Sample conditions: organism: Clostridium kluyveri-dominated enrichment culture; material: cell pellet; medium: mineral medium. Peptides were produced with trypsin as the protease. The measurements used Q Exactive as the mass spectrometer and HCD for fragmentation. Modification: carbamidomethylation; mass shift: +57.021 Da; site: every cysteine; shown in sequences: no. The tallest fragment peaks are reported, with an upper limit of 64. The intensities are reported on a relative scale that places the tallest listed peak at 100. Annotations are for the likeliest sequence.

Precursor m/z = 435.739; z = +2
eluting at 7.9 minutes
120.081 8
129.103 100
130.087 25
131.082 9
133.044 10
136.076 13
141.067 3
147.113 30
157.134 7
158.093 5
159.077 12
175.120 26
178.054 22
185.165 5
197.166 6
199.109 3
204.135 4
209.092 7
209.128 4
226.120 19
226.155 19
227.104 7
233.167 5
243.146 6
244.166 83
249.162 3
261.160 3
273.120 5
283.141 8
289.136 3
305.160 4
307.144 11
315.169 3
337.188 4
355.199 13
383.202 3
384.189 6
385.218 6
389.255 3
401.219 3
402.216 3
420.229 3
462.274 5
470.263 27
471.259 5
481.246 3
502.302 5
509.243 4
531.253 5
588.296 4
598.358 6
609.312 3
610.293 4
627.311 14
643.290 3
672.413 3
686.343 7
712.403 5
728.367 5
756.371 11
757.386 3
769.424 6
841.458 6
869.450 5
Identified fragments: 147.113 [y1]; 244.166 [y2]; 470.263 [y4]; 598.358 [y5]; 712.403 [y6]; 769.424 [y7]; 385.218 [y7 2+]; 159.077 [b2]; 273.120 [b3]; 401.219 [b4]; 627.311 [b6]; 129.103 [y1-H2O]; 130.087 [y1-NH3]; 226.155 [y2-H2O]; 355.199 [y3-H2O]; 141.067 [b2-H2O]; 383.202 [b4-H2O]; 384.189 [b4-NH3]; 481.246 [b5-NH3]; 131.082 [a2]
Rank 1: TGNKPEPK
Certainty: 0.99
Formula: C37H63N11O13
Monoisotopic mass: 869.4607 Da
Backbone bonds with an ion: 6 of 7
Precursor neutral mass: 869.463 Da
Peptide ends: one end was not made by the enzyme